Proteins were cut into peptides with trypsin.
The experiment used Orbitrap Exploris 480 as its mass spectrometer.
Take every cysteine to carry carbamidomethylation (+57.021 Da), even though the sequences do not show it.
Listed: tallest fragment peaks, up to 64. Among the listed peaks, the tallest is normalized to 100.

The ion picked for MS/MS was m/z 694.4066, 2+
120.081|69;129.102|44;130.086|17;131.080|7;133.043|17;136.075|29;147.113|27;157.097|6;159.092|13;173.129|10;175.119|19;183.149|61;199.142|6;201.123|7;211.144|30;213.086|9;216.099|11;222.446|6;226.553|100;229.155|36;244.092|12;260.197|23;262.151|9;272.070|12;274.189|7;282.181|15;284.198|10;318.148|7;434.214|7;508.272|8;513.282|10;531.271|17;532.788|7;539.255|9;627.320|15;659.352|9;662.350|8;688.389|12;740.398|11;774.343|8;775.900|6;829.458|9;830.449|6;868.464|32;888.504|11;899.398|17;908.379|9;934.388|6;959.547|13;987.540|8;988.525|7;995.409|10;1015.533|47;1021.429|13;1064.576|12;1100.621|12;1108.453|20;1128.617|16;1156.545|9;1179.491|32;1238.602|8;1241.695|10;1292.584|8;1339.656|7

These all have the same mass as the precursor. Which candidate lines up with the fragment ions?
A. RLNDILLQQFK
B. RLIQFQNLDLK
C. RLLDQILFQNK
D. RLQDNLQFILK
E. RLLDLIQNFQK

D. b and y ions matched in the spectrum: 2 for A, 4 for B, 2 for C, 10 for D and 2 for E.

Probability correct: 99%
Assigned peaks: immonium F at 120.08, b8 at 1015.53, y1-H2O at 129.10, b7 at 868.46, y1 at 147.11, y2 at 260.20, y1-NH3 at 130.09, b9 at 1128.62, b5 at 627.32, y9-H2O at 1100.62, b6 at 740.40, b10 at 1241.70, b4 at 513.28, a8 at 987.54, b8 2+ at 508.27